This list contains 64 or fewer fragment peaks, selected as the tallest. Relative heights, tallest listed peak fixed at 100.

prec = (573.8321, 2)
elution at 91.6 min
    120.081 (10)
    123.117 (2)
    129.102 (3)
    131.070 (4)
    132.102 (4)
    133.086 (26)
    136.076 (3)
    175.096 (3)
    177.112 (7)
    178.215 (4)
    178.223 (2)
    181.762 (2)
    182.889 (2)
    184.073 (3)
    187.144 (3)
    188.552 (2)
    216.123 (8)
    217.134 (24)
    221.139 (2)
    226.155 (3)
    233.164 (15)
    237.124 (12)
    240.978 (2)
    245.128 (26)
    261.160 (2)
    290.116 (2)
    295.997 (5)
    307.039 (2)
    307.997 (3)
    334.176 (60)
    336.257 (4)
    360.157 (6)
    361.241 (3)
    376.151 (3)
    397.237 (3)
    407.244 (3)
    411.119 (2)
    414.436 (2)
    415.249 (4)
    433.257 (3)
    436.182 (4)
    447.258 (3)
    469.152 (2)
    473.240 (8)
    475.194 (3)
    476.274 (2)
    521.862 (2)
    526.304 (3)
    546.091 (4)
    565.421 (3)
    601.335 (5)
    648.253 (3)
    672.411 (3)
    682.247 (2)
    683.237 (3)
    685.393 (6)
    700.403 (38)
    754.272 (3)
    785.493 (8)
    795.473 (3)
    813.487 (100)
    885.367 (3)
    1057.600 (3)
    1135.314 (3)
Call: KPFDLVIPFA, 99%
Modified residues: none
Formula: C58H87N11O13
Theoretical neutral mass: 1145.6485 Da
Precursor mass error: +1.0 ppm
Bonds covered: 6 of 9
From protein: Filamin-B (FLNB, O75369)
Residues: 1745-1754
Species: Homo sapiens
Precursor neutral mass: 1145.650 Da
Assigned peaks:
- imm(F), 120.081
- internal-PF-CO, 217.134
- b2, 226.155
- y2, 237.124
- internal-PF, 245.128
- y3, 334.176
- internal-PFD, 360.157
- b7(2+), 407.244
- y4, 447.258
- internal-PFDL, 473.240
- b5, 601.335
- a6, 672.411
- internal-PFDLVI, 685.393
- b6, 700.403
- a7, 785.493
- b7-H2O, 795.473
- b7, 813.487
- b9, 1057.600

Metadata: The sample analysed here came from Homo sapiens. Experimental condition: extract: HLA-I bound peptides (immunoprecipitation). Digestion: none; peptides measured without protease treatment. Acquisition details: instrument Orbitrap Fusion Lumos, fragmentation HCD.